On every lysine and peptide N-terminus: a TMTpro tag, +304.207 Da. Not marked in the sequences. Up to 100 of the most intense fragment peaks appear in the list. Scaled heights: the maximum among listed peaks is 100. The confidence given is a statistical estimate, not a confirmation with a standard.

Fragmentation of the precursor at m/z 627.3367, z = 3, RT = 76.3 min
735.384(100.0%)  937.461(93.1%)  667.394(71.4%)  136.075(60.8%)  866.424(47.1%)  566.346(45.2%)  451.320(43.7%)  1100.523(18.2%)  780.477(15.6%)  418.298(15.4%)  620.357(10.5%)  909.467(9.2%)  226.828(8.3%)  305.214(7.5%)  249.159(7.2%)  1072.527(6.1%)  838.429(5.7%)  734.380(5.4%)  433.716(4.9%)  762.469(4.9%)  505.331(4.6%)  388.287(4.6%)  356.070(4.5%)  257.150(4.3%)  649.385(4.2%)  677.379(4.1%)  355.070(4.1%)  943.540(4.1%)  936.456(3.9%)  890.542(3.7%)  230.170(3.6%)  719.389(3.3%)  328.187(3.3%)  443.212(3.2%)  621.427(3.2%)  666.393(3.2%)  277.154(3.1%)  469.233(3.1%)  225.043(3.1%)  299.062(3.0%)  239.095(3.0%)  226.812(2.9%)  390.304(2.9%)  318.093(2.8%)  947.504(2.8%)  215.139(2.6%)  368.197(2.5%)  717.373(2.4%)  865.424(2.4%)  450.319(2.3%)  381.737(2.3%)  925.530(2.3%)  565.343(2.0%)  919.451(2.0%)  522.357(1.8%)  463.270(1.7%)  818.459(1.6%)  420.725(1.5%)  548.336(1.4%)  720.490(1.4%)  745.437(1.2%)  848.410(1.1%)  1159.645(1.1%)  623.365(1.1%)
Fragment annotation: y1 +K = 451.320, y2 +D = 566.346, y3 +T = 667.394, y4 +L = 780.477, y5 +Y = 943.540, b1 +I = 418.298, b2 +S = 505.331, b3 +D = 620.357, b4 +D = 735.384, b5 +M = 866.424, b6 +A = 937.461, b7 +Y = 1100.523, y2-H2O = 548.336, y3-H2O = 649.385, y4-H2O = 762.469, y4-H2O²⁺ = 381.737, y5-H2O = 925.530, y5-H2O²⁺ = 463.270, b4-H2O = 717.373, b5-H2O = 848.410, b6-H2O = 919.451, a1 = 390.304, a5 = 838.429, a6 = 909.467, a7 = 1072.527, int LT = 215.139, int YL-CO = 249.159, int YL = 277.154, int SDD = 318.093, Y immonium = 136.075, whole tag = 305.214
Match: ISDDMAYLTDK - almost certain
Mods: only the fixed ones
Mass error: -0.6 ppm
From protein: ABC-type organic solvent resistance transport system substrate-bindin protein (Bd3803, Q6MGW6)
Residues: 206-216
Organism: Bdellovibrio bacteriovorus
Precursor neutral mass: 1878.988 Da
Order not shown by the fragments: none

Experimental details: The sample is from Bdellovibrio bacteriovorus HD100. The sample: strain: HD100 and K-12 MG1655; material: cell pellet; genotype: wild type; medium: Ca/HEPES buffer. Digest: trypsin. Instrument = Orbitrap Fusion Lumos.